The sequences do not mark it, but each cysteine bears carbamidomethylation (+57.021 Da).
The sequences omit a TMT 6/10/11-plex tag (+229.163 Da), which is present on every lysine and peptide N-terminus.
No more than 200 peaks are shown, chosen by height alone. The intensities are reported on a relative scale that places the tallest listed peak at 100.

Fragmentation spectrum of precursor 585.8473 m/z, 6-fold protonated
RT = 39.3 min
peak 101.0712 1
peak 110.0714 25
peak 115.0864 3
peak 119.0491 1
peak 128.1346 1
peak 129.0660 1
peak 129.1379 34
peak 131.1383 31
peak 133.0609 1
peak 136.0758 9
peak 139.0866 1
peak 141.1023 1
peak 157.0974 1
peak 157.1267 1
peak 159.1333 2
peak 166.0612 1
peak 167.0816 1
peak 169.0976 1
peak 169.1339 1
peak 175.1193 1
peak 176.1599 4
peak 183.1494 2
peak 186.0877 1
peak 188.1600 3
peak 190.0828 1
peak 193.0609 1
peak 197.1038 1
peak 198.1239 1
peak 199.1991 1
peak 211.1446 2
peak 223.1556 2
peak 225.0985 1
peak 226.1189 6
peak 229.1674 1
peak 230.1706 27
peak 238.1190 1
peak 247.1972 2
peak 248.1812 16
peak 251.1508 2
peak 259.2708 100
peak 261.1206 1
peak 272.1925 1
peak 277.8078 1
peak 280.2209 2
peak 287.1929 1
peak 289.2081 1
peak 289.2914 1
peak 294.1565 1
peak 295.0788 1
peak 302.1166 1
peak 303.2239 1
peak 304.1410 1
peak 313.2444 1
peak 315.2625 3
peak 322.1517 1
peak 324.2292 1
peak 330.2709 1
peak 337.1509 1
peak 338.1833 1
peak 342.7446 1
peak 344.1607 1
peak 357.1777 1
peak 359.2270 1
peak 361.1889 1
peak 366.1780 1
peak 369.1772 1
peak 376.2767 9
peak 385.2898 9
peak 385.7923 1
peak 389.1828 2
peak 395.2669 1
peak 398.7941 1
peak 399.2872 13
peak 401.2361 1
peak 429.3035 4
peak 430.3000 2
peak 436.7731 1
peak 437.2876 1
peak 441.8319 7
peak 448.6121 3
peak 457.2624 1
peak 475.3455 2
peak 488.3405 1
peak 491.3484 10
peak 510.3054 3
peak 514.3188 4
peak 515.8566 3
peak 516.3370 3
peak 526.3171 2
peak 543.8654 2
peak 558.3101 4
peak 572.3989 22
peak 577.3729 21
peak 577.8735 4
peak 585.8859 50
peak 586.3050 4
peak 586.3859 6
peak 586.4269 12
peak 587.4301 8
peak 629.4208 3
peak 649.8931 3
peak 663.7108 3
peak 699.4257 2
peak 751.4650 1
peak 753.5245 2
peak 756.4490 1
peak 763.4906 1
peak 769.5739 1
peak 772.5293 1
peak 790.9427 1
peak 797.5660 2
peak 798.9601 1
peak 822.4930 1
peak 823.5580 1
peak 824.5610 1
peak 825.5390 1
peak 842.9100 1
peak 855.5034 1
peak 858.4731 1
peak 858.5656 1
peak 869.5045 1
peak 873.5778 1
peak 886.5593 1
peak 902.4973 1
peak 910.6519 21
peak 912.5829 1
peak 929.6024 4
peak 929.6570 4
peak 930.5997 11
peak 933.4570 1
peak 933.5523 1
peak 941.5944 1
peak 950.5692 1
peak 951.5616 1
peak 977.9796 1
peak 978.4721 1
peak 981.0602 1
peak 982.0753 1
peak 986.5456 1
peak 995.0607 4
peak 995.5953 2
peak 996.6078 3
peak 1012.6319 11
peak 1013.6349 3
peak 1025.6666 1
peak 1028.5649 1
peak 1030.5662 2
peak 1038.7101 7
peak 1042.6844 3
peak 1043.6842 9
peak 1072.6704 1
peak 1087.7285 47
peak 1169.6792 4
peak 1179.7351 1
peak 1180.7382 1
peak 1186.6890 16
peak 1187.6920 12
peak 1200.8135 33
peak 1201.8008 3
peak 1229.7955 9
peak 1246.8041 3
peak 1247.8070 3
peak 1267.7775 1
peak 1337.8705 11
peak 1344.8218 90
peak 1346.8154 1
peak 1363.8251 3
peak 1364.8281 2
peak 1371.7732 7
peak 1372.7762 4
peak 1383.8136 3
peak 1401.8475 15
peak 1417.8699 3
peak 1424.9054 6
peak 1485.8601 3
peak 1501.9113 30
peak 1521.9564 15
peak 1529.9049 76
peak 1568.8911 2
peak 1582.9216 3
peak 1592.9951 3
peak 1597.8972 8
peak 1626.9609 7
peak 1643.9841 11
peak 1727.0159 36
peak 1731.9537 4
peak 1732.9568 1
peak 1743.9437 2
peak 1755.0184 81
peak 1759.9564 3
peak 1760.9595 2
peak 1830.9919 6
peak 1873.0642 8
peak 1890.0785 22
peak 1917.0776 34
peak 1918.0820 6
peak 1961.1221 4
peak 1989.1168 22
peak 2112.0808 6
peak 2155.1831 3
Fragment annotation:
- 376.2767: y1
- 475.3455: y2
- 572.3989: y3
- 929.6570: y4
- 515.8566: y5++
- 1087.7285: y6
- 1200.8135: y7
- 1337.8705: y8
- 1424.9054: y9
- 1521.9564: y10
- 1592.9951: y11
- 287.1929: b1
- 401.2361: b2
- 436.7731: b4++
- 1229.7955: b5
- 1344.8218: b6
- 1401.8475: b7
- 1529.9049: b8
- 1626.9609: b9
- 1755.0184: b10
- 1989.1168: b12
- 995.0607: b12++
- 663.7108: b12+++
- 933.5523: y13-H2O++
- 855.5034: b4-NH3
- 756.4490: b8-H2O++
- 869.5045: b10-NH3++
- 986.5456: b12-NH3++
- 2155.1831: b14-H2O
- 1201.8008: a5
- 1501.9113: a8
- 1727.0159: a10
- 1961.1221: a12
- 141.1023: int. AP-CO
- 169.0976: int. AP
- 186.0877: int. GQ
- 197.1038: int. SH-CO
- 198.1239: int. QP-CO
- 223.1556: int. HL-CO
- 225.0985: int. SH
- 226.1189: int. QP
- 251.1508: int. HL
- 304.1410: int. PSH-H2O
- 322.1517: int. PSH
- 338.1833: int. SHL
- 389.1828: int. PQY
- 516.3370: int. GTK
- 629.4208: int. LGTK
- 101.0712: immonium Q
- 110.0714: immonium H
- 136.0758: immonium Y
- 230.1706: intact tag
- 128.1346: tag reporter
- 129.1379: tag reporter
- 131.1383: tag reporter
Ranked matches:
1. GNNKKN[Deamidated]GQPQYAPSHLGTKPVK	very high
Mods: deamidation on N6 | Elemental formula: C143[13C]20H266N37[15N]5O42 | Calculated monoisotopic mass: 3509.0493 Da | Explained intensity: 53% | Bond coverage: 20 of 21 | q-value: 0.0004 | Source protein: Small, acid-soluble spore protein N (sspN, Q7WY69) | Protein's organism: Bacillus subtilis | Order taken from the database: N3-K4

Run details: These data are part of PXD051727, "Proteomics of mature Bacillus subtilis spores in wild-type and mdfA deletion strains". Organism(s): Bacillus subtilis PY79. Cleavage enzyme: trypsin. Data acquired on Orbitrap Fusion.